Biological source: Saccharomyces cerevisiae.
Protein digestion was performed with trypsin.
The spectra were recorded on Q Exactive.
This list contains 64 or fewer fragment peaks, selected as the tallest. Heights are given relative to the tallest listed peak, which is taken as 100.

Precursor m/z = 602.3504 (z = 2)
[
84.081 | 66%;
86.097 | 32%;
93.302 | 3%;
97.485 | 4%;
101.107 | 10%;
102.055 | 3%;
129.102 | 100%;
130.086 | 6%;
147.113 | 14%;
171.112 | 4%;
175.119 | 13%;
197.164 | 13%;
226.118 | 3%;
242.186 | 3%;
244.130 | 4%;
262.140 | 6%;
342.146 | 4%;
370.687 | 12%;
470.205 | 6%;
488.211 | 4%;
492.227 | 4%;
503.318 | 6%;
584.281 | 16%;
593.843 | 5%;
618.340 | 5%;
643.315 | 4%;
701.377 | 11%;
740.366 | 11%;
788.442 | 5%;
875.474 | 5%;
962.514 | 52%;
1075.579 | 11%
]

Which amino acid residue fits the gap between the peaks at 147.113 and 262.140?
Gap of 115.027 observed, consistent with residue mass 115.027 for aspartate (D).

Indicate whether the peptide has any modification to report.
No modification to report.

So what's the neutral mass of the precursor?
The m/z less the proton mass (1.00728), all multiplied by 2, is 1202.686 Da.

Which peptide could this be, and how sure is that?
KISSAVDKLDK
Confidence: 99%
Other candidates: none in contention

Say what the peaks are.
y1	147.113
y2	262.140
y4	503.318
y5	618.340
y7	788.442
y8	875.474
y9	962.514
y10	1075.579
b2	242.186
b7	701.377
y1-H2O	129.102
y1-NH3	130.086
y2-H2O	244.130
a1	101.107
parent-NH3^2+	593.843
K-NH3 immonium	84.081
L/I immonium	86.097

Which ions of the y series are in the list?
y1, y2, y4, y5, y7, y8, y9 and y10.

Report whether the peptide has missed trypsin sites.
2 found, after K1 and K8.

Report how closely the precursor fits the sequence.
The computed m/z is 602.3508; the error is therefore -0.7 ppm.